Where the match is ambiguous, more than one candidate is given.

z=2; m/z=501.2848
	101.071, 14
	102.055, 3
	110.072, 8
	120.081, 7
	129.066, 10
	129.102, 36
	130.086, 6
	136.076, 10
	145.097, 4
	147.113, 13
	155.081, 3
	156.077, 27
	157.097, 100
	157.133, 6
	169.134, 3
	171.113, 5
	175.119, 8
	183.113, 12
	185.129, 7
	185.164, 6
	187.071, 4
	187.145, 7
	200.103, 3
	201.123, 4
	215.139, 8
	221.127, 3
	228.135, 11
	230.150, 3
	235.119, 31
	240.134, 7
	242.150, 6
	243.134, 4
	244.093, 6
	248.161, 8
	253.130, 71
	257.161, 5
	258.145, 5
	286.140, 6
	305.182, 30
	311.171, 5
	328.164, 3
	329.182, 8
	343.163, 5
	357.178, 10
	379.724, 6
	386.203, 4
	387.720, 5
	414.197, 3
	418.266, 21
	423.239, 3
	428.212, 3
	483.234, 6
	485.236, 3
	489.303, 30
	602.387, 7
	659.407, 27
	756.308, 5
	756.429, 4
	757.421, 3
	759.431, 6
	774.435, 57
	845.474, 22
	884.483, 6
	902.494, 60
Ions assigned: 147.113 y1 +K; 248.161 y2 +T; 305.182 y3 +G; 418.266 y4 +L; 489.303 y5 +A; 602.387 y6 +I; 659.407 y7 +G; 774.435 y8 +N[Deamidated]; 387.720 y8(2+); 845.474 y9 +A; 423.239 y9(2+); 902.494 y10 +G; 157.097 b2 +VG; 228.135 b3 +A; 343.163 b4 +N[Deamidated]; 130.086 y1-17; 230.150 y2-18; 756.429 y8-18; 884.483 y10-18; 129.102 a2; 101.071 int(GA-28); 129.066 int(GA); 157.133 int(IA-28); 171.113 int(GI); 185.129 int(IA); 187.071 int(AN[Deamidated]); 242.150 int(GIA); 244.093 int(GAN[Deamidated]); 286.140 int(N[Deamidated]GI); 357.178 int(AN[Deamidated]GI)
Sequence: VGAN[Deamidated]GIALGTK (secure)
Modified residues: deamidation on N4 | Calculated monoisotopic mass: 1000.5553 Da | Precursor error: -0.3 ppm | Intensity explained: 64% | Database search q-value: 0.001

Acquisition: enzyme=trypsin. Fragmentation was carried out by HCD, with Q Exactive HF as the instrument.